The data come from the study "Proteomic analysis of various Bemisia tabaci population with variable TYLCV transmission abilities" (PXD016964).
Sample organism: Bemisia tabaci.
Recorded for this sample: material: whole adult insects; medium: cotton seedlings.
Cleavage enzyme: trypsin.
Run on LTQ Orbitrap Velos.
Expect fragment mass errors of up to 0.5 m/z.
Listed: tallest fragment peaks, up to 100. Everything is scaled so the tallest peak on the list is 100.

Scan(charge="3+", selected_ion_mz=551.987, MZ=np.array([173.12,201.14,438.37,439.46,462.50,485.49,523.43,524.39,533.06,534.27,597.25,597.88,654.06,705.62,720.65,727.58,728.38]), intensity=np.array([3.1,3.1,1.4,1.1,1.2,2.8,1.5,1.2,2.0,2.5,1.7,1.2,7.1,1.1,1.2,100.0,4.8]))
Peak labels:
mz,ion
533.06,y(9)²⁺
654.06,y(11)²⁺ +IE
727.58,y(12)²⁺ +F
485.49,y(12)³⁺
201.14,b(2) +SL
173.12,a(2)
Proposed sequence: SLFIELDKFVTTLK (very likely)
Mods: none
Chemical formula: C79H128N16O22
Monoisotopic mass: 1652.9389 Da
Cleavages seen: 3 of 13
Protein's organism: Bemisia tabaci